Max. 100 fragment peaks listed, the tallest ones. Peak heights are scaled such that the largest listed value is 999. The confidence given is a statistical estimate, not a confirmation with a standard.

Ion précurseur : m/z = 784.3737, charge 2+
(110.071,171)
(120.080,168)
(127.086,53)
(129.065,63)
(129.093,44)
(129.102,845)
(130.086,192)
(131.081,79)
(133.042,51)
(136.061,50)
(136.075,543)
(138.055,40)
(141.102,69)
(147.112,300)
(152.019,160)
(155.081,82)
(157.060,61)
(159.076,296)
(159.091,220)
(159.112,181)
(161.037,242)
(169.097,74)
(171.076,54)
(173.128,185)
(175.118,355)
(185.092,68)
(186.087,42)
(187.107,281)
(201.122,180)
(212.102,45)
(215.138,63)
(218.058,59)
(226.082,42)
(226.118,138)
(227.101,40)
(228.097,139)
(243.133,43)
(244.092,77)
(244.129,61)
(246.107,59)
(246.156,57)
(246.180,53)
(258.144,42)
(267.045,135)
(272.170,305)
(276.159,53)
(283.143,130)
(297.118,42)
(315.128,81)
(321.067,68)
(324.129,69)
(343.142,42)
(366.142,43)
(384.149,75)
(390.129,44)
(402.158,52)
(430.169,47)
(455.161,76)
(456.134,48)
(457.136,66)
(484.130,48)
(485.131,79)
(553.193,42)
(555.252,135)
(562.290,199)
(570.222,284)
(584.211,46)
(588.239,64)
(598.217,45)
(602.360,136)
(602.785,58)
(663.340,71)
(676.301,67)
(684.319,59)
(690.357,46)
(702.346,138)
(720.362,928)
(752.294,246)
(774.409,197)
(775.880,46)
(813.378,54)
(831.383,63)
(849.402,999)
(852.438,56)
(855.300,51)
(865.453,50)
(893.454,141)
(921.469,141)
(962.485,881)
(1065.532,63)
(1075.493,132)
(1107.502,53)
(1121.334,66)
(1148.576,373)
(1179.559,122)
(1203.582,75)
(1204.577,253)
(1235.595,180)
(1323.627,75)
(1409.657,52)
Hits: {"SASSSWLEGTSTQAR": 0.99}
Molecular formula: C64H102N20O26
Calculated monoisotopic mass: 1566.7274 Da
Precursor mass error: +3.5 ppm
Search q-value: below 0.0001
Measured neutral mass: 1566.733 Da
Order not fixed by the main ion series: S1-A2, S5-W6, S11-Q13
Assignments:
mz,ion
131.081,a2
159.076,b2
159.091,immonium W
175.118,y1
228.097,b3-H2O
246.107,b3
246.156,y2
315.128,b4-H2O
402.158,b5-H2O
562.290,y5
588.239,b6-H2O
663.340,y6
702.346,y7-H2O
720.362,y7
849.402,y8
962.485,y9
1235.595,y11
1409.657,y13

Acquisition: Species in the dataset: Macaca mulatta and Rattus norvegicus. Sample details: material: dorsolateral prefrontal cortex; time: 25.3 years of age; age group: aged; extract: heat-stable fraction, total lysate (unenriched). Proteolysis was carried out with trypsin. The experiment used Q Exactive as its mass spectrometer.